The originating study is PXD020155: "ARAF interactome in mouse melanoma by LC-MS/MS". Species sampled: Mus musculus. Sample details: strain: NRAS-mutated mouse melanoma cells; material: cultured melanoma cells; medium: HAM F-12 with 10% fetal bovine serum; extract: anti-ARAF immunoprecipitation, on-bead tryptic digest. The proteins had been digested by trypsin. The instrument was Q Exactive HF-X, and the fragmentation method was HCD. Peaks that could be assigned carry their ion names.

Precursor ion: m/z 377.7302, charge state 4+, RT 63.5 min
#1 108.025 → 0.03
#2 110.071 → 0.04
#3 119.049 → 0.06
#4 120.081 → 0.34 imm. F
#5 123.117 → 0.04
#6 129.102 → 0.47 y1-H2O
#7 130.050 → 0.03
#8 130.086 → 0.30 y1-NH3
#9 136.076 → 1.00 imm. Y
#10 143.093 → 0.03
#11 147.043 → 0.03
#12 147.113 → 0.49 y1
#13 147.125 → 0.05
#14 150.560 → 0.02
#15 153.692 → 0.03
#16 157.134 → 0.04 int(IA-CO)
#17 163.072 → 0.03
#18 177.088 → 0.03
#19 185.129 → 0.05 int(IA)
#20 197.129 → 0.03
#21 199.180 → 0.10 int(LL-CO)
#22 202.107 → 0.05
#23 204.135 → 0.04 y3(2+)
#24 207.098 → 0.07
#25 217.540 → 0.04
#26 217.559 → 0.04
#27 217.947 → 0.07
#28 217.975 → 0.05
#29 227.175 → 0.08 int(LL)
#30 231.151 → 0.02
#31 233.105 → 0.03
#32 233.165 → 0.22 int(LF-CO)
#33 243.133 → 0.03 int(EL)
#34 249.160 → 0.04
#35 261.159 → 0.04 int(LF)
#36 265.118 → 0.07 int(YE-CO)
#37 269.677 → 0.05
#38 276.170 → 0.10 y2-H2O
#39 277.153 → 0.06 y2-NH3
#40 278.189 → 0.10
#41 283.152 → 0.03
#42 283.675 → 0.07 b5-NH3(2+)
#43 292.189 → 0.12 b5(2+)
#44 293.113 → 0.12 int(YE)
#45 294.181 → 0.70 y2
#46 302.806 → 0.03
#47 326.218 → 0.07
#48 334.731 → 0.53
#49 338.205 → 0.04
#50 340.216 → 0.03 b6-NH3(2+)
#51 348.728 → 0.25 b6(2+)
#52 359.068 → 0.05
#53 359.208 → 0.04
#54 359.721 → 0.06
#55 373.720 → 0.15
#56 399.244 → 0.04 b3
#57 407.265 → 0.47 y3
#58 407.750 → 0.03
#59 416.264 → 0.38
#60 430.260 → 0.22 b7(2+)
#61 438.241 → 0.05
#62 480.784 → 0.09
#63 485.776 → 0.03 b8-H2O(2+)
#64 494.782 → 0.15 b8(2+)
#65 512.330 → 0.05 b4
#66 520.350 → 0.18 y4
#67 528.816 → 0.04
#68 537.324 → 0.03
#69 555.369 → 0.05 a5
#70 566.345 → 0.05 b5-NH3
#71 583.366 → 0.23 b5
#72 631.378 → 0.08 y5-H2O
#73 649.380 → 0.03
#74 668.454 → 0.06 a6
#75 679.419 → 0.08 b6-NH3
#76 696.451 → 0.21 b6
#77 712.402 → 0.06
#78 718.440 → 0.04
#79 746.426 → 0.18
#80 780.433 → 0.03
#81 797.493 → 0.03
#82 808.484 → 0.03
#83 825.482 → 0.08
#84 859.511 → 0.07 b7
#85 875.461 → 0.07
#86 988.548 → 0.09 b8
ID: KNRIAIYELLFK (confidence 99%)
Modifications: none | Molecular formula: C72H118N18O17 | Monoisotopic mass: 1506.8922 Da | Matched intensity: 68% | Bond coverage: 9 of 11 | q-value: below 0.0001 | Measured neutral mass: 1506.892 Da | Residues whose order the peaks leave open: K1-R3